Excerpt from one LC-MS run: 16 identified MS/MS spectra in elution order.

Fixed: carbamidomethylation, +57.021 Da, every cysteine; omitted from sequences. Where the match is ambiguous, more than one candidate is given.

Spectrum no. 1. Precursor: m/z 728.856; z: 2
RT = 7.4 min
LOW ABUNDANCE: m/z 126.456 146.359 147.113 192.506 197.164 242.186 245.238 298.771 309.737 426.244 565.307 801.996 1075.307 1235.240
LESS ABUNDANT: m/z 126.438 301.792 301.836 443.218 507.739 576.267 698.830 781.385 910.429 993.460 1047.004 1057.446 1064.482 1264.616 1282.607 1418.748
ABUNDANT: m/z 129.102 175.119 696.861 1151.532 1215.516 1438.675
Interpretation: KLSAM[+15.9949]ESEFKDR (very high)
Interpreted peaks: y1 175.12, b2 242.19, y4 565.31, parent-CH4SO 2+ 696.86, y6 781.39, y7 910.43, y8-CH4SO 993.46, y8 1057.45, y10-CH4SO 1151.53, y10 1215.52, y11-CH4SO 1264.62, b11 1282.61

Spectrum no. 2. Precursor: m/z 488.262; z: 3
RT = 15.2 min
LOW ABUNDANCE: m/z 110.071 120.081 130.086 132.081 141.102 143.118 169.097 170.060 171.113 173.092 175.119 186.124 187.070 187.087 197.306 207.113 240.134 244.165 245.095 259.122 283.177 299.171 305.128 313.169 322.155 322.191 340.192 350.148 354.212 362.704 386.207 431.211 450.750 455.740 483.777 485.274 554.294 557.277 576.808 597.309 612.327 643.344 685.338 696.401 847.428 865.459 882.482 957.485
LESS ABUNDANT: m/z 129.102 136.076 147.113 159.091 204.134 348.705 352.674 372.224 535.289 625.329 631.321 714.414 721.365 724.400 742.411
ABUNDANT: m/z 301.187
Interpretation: EKKGEAVWYAPGK (very high)
Interpreted peaks: y1-H2O 129.10, y1-NH3 130.09, imm Y 136.08, AP-CO internal 141.10, AV-CO internal 143.12, y1 147.11, imm W 159.09, AP internal 169.10, AV internal 171.11, y2-H2O 186.12, GE internal 187.07, y2 204.13, b2-H2O 240.13, y3-H2O 283.18, y3 301.19, b6-H2O 2+ 313.17, WY-CO internal 322.16, WY internal 350.15, y6-NH3 2+ 352.67, y4-H2O 354.21, b7-H2O 2+ 362.70, y4 372.22, b8-H2O 2+ 455.74, y5 535.29, b5-H2O 554.29, b6-H2O 625.33, b6 643.34, a7 714.41, y6 721.37, b7-H2O 724.40, b7 742.41

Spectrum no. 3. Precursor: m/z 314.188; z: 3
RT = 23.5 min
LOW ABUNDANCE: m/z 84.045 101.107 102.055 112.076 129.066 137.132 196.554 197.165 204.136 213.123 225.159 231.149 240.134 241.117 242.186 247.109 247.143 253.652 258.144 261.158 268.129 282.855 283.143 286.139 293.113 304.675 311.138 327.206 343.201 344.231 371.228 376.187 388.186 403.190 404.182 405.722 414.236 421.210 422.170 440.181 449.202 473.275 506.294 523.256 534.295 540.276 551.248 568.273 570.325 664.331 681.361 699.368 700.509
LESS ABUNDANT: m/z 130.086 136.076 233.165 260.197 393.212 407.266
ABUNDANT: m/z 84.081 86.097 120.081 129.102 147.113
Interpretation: LKEYFIK (very high)
Interpreted peaks: imm E-H2O 84.05, imm K-NH3 84.08, imm L/I 86.10, imm K 101.11, imm E 102.06, imm F 120.08, y1-H2O 129.10, y1-NH3 130.09, imm Y 136.08, y1 147.11, y3 2+ 204.14, b2-NH3 225.16, FI-CO internal 233.17, KE-H2O internal 240.13, b2 242.19, KE internal 258.14, y2 260.20, FI internal 261.16, YF-CO internal 283.14, EY internal 293.11, YF internal 311.14, b3 371.23, y6-NH3 2+ 405.72, y3 407.27, y6 2+ 414.24, KEY internal 421.21, EYF-H2O internal 422.17, EYF internal 440.18, a4 506.29, b4 534.30, KEYF internal 568.27, y4 570.33, b5-NH3 664.33, b5 681.36, y5 699.37

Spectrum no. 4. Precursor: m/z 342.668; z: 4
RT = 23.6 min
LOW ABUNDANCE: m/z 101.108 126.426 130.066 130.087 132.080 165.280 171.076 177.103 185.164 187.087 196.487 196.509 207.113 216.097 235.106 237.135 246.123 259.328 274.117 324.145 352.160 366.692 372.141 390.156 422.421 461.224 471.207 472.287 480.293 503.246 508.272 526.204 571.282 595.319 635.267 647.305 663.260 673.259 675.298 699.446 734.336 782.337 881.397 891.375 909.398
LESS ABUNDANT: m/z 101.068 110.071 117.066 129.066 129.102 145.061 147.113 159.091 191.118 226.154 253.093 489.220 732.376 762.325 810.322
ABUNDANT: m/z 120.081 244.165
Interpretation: SGAFSWHDHVPK (very high)
Interpreted peaks: imm K 101.11, imm H 110.07, a2 117.07, imm F 120.08, GA internal 129.07, y1-H2O 129.10, y1-NH3 130.09, b2 145.06, y1 147.11, imm W 159.09, FS-CO internal 207.11, b3 216.10, y2-H2O 226.15, FS internal 235.11, HV internal 237.14, y2 244.17, SW-CO internal 246.12, HD internal 253.09, SW internal 274.12, WH internal 324.15, DHV internal 352.16, y6 2+ 366.69, y4 480.29, HDHV internal 489.22, y8 2+ 503.25, SWHD internal 526.20, y5 595.32, y6 732.38

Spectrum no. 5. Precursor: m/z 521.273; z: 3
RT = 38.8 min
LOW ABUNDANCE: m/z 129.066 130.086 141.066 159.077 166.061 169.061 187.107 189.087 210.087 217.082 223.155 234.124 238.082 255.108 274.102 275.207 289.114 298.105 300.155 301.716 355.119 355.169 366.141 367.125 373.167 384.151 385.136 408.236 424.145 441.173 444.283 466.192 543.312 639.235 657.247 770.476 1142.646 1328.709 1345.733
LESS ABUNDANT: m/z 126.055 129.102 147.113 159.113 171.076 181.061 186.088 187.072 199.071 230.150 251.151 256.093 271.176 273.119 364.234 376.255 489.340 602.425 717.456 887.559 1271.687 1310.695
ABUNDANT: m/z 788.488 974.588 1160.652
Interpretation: ESGQGESVADLLTKK (very high)
Interpreted peaks: y1-H2O 129.10, y1-NH3 130.09, y1 147.11, GE-CO internal 159.08, SV-CO internal 159.11, GE-H2O internal 169.06, GQ internal 186.09, GE internal 187.07, SV internal 187.11, a2 189.09, b2-H2O 199.07, b2 217.08, TK internal 230.15, SGQ-H2O internal 255.11, b3-H2O 256.09, SGQ internal 273.12, b3 274.10, y2 275.21, ADL internal 300.16, y5 2+ 301.72, y3 376.26, b4-H2O 384.15, b4-NH3 385.14, b5-H2O 441.17, y8 2+ 444.28, y4 489.34, y10-H2O 2+ 543.31, y5 602.43, b7-H2O 657.25, y6 717.46, y7-H2O 770.48, y7 788.49, y8 887.56, y9 974.59, y11-H2O 1142.65, y11 1160.65, y12-NH3 1271.69, y13-NH3 1328.71, y13 1345.73

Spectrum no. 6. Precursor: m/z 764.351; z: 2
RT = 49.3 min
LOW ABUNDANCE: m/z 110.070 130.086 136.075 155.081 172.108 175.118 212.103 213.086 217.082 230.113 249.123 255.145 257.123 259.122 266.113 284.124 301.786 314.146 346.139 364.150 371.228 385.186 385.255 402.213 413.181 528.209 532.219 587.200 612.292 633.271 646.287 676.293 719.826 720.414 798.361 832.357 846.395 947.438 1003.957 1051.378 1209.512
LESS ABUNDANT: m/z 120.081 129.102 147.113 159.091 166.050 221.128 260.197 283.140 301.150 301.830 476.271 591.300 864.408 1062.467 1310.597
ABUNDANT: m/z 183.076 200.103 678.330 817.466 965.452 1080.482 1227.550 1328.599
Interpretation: AQTFDTWSDSELK (very high)
Interpreted peaks: imm F 120.08, y1-H2O 129.10, y1-NH3 130.09, y1 147.11, imm W 159.09, a2 172.11, b2-NH3 183.08, b2 200.10, QT-H2O internal 212.10, DT internal 217.08, TF-CO internal 221.13, QT internal 230.11, TF internal 249.12, y2 260.20, b3-H2O 283.14, b3-NH3 284.12, b3 301.15, TFD-H2O internal 346.14, TFD internal 364.15, y3-H2O 371.23, y4 476.27, y5 591.30, b6-H2O 646.29, y6 678.33, y12-H2O 2+ 719.83, b7-H2O 832.36, y7-H2O 846.40, y7 864.41, y8-H2O 947.44, y8 965.45, y9-H2O 1062.47, y9 1080.48, y10 1227.55, y11-H2O 1310.60, y11 1328.60

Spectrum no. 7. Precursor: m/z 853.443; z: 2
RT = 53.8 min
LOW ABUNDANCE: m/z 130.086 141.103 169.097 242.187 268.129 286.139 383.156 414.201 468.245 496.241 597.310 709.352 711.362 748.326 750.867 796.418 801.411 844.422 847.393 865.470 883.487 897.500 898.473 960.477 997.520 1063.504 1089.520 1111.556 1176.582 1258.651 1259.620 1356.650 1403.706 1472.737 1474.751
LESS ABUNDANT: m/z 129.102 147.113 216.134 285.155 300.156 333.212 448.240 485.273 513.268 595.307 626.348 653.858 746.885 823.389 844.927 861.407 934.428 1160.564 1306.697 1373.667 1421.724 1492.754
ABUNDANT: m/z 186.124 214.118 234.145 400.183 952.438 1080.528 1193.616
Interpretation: NVADILKENNFDVSK (very high)
Interpreted peaks: y1-H2O 129.10, y1-NH3 130.09, y1 147.11, a2 186.12, b2 214.12, y2-H2O 216.13, y2 234.15, LK internal 242.19, b3-NH3 268.13, b3 285.16, VAD internal 286.14, ADI internal 300.16, y3 333.21, b4-NH3 383.16, b4 400.18, y4 448.24, a5 485.27, b5-NH3 496.24, b5 513.27, y5 595.31, y10 2+ 597.31, b6 626.35, y11 2+ 653.86, y6 709.35, y12 2+ 711.36, y13 2+ 746.89, y14 2+ 796.42, y7 823.39, parent-NH3 2+ 844.93, b8-H2O 865.47, b8 883.49, y8-H2O 934.43, y8 952.44, b9 997.52, y9-NH3 1063.50, y9 1080.53, y10-NH3 1176.58, y10 1193.62, b11 1258.65, y11 1306.70, b12-NH3 1356.65, b12 1373.67, y12-H2O 1403.71, y12 1421.72, b13 1472.74, y13-H2O 1474.75, y13 1492.75

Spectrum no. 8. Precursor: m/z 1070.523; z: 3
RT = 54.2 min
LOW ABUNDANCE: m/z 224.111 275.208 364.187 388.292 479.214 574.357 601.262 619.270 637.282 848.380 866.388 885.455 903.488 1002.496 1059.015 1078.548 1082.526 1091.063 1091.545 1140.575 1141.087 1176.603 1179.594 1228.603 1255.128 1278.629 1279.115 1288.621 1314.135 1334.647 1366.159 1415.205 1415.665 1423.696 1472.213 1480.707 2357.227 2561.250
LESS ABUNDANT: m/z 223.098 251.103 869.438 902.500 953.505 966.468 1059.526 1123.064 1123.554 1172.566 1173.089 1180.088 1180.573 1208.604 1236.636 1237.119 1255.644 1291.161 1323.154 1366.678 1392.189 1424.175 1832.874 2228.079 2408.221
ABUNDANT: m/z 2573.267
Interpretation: SYIDSATGAVQNAVGNIM[+15.9949]GNRGDQAEGELKK (high)
Interpreted peaks: b2 251.10, y2 275.21, b3 364.19, y3 388.29, b4 479.21, y5 574.36, b6-H2O 619.27, b6 637.28, b9-H2O 848.38, b9 866.39, y8-NH3 885.46, y8 902.50, y18 2+ 966.47, y20 2+ 1059.02, b21-H2O 2+ 1059.53, y21 2+ 1123.06, y22 2+ 1172.57, y24 2+ 1236.64, y25-NH3 2+ 1278.63, y26-NH3 2+ 1314.14, y27 2+ 1366.16, y28 2+ 1423.70, y17 1832.87, y21-NH3 2228.08, y24-CH4SO 2408.22, y25 2573.27

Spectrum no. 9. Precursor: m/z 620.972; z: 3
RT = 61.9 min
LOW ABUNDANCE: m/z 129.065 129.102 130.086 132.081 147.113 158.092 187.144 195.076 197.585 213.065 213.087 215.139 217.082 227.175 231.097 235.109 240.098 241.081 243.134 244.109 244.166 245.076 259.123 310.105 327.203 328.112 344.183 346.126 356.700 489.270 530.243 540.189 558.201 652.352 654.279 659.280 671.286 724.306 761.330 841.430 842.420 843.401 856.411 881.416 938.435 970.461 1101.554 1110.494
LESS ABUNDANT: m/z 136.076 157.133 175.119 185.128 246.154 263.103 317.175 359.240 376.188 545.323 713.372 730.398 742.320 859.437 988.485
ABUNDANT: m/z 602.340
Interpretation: ALETDETLEEQGWLAR (very high)
Interpreted peaks: a2 157.13, y1-NH3 158.09, y1 175.12, b2 185.13, TL-CO internal 187.14, ET-H2O internal 213.09, TL internal 215.14, TD internal 217.08, ET internal 231.10, LE internal 243.13, GW internal 244.11, DE internal 245.08, y2 246.15, ETD-H2O internal 328.11, LET internal 344.18, ETD internal 346.13, y3 359.24, b5 530.24, y4 545.32, y5 602.34, b6 659.28, y6-NH3 713.37, y6 730.40, b7-H2O 742.32, y7-H2O 841.43, y7-NH3 842.42, y7 859.44, y8-H2O 970.46, y8 988.49, y9 1101.55

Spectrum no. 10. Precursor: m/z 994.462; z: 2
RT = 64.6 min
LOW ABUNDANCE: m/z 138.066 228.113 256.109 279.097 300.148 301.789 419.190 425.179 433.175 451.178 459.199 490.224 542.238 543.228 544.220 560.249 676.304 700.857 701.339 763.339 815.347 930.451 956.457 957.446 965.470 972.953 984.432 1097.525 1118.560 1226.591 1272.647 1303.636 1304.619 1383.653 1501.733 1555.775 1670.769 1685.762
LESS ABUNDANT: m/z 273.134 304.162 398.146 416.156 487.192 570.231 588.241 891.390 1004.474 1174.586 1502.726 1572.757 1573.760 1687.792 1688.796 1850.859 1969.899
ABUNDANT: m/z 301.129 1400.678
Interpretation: HYDATPEGIIQSWADRE (very high)
Interpreted peaks: a2 273.13, YD internal 279.10, b2 301.13, y2 304.16, b3-H2O 398.15, b3 416.16, y3 419.19, a4 459.20, b4 487.19, y4 490.22, a5 560.25, b5-H2O 570.23, b5 588.24, y5 676.30, y6 763.34, y7 891.39, b9 984.43, y8 1004.47, b10 1097.53, y10 1174.59, y11 1303.64, y12-NH3 1383.65, y12 1400.68, y13 1501.73, y14 1572.76, y14 isotope 1573.76, y15-NH3 1670.77, y15 1687.79, y16 1850.86

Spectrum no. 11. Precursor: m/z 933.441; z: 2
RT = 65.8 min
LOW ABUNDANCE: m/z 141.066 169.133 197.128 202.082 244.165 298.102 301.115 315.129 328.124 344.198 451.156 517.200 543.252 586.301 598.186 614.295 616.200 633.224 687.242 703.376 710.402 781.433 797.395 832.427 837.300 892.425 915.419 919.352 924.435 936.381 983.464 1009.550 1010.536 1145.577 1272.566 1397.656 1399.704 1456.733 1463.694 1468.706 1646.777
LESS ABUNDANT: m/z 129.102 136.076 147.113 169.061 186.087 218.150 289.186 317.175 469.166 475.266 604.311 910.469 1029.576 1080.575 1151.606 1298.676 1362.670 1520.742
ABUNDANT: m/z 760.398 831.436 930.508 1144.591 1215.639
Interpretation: SNGSGTM[+15.9949]ADVVAGVEWAAK (very high)
Interpreted peaks: y1-H2O 129.10, y1 147.11, b2 202.08, y2 218.15, y3 289.19, b4-H2O 328.12, y4 475.27, y5-H2O 586.30, y5 604.31, b7-H2O 633.22, y6 703.38, y7 760.40, y8 831.44, b9 837.30, b10-NH3 919.35, parent-H2O 2+ 924.44, y9 930.51, b10 936.38, y10 1029.58, y11 1144.59, y12 1215.64, y13-CH4SO 1298.68, y13 1362.67, y15-CH4SO 1456.73, y15 1520.74, y17-H2O 1646.78

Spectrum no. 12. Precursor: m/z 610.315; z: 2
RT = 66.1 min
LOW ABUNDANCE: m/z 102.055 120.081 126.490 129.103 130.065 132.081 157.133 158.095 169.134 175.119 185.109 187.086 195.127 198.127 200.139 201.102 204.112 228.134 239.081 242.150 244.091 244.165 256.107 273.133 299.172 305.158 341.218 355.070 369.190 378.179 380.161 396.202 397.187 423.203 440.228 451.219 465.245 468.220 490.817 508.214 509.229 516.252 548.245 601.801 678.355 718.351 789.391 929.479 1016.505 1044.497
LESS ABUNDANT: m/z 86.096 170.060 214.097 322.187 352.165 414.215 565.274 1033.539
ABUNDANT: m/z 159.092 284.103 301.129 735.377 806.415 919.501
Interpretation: WNLAGLNEFR (very high)
Interpreted peaks: imm L/I 86.10, imm E 102.06, imm F 120.08, y1-NH3 158.10, imm W 159.09, y1 175.12, NL-CO internal 200.14, NL internal 228.13, LAG internal 242.15, NE internal 244.09, a2 273.13, b2-NH3 284.10, NLA internal 299.17, b2 301.13, y2-NH3 305.16, y2 322.19, b3-H2O 396.20, b3-NH3 397.19, b3 414.22, b4-NH3 468.22, y4-NH3 548.25, y4 565.27, parent-NH3 2+ 601.80, y5 678.36, y6-NH3 718.35, y6 735.38, y7-NH3 789.39, y7 806.42, y8 919.50, y9-NH3 1016.51, y9 1033.54

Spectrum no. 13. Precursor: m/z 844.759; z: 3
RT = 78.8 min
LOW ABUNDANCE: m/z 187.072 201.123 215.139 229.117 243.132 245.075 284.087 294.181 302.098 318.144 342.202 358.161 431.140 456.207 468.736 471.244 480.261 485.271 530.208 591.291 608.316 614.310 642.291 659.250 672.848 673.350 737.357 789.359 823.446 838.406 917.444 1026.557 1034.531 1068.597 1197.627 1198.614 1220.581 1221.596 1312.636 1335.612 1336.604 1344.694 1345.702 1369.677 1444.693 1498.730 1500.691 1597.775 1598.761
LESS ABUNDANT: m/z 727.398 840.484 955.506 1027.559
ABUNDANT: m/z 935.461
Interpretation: KQEVELIDLEDGEVPTEQWFK (very high)
Interpreted peaks: GE internal 187.07, EV-CO internal 201.12, EL-CO internal 215.14, EV internal 229.12, EL internal 243.13, ED internal 245.08, EDG-H2O internal 284.09, y2 294.18, EDG internal 302.10, VEL internal 342.20, EVE internal 358.16, EDGE internal 431.14, PTEQ internal 456.21, EVEL internal 471.24, y3 480.26, b4 485.27, y4-NH3 591.29, y4 608.32, b5 614.31, b6 727.40, y5 737.36, b7-NH3 823.45, y6 838.41, b7 840.48, y7-H2O 917.44, y7 935.46, b8 955.51, y8 1034.53, b9 1068.60, b10 1197.63, y10 1220.58, y11 1335.61, b12 1369.68, b13 1498.73, b14 1597.78

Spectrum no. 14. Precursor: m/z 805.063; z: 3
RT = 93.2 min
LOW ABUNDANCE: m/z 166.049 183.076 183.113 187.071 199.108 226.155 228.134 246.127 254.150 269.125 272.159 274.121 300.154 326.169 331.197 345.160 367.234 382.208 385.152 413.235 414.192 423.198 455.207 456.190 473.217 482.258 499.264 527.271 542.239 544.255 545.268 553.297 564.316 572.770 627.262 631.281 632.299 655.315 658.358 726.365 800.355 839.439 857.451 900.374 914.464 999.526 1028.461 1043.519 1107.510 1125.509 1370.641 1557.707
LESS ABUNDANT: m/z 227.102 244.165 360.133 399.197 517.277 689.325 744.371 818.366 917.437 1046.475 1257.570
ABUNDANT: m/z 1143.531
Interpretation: AQCLASLLGELNPEVEGDWSPK (very high)
Interpreted peaks: b2-NH3 183.08, GE internal 187.07, PE-CO internal 199.11, y2-H2O 226.16, PE internal 227.10, LN internal 228.13, y2 244.17, CL-CO internal 246.13, LAS-H2O internal 254.15, LAS internal 272.16, CL internal 274.12, LGE internal 300.15, PEV internal 326.17, y3 331.20, CLA internal 345.16, b3 360.13, LLGE internal 413.24, b4-H2O 455.21, b4-NH3 456.19, b4 473.22, y4-H2O 499.26, y4 517.28, b5 544.26, PEVEGD internal 627.26, b6 631.28, y5 632.30, y6 689.33, b7-H2O 726.37, b7 744.37, y7-H2O 800.36, y7 818.37, b8-H2O 839.44, b8 857.45, b9 914.46, y8 917.44, y9-H2O 1028.46, b10 1043.52, y9 1046.48, y10-H2O 1125.51, y10 1143.53, y11 1257.57, y12 1370.64

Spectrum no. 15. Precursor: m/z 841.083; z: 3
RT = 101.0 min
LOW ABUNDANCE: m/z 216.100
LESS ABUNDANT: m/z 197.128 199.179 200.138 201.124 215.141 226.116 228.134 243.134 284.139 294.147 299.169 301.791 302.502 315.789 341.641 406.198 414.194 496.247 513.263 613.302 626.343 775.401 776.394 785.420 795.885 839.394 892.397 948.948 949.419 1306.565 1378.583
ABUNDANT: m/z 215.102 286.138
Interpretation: VDALNIIEYLASQDHPEATFM[+15.9949]K (high)
Interpreted peaks: LN-CO internal 200.14, b2 215.10, LN internal 228.13, IE internal 243.13, b3 286.14, y2 294.15, ALN internal 299.17, IEY internal 406.20, DALN internal 414.19, b5 513.26, y5 613.30, b6 626.34, y7 839.39, y11 1306.57

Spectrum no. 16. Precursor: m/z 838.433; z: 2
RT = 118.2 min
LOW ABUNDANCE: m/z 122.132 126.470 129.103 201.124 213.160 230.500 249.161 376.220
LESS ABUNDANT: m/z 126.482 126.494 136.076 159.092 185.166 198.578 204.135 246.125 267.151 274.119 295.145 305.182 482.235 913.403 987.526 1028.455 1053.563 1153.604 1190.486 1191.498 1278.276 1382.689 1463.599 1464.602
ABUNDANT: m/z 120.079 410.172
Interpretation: FFDLTDALTYLATGK (high)
Interpreted peaks: imm F 120.08, y1-H2O 129.10, imm Y 136.08, y2 204.14, a2 267.15, b2 295.15, y3 305.18, y4 376.22, b3 410.17, y11 1153.60

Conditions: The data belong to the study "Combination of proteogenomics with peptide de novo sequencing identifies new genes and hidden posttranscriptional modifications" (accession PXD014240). The sample derives from Sordaria macrospora. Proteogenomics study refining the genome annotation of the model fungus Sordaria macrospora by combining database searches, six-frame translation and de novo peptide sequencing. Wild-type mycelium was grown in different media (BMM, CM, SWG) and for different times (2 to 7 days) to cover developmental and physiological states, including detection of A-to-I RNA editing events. Conditions of this sample: strain: R19027 (wild type); genotype: wild type; genome: PRJNA391581; material: mycelium; time: 7 days; medium: BMM liquid medium; method: trypsin digestion, pH 8. enzyme=trypsin.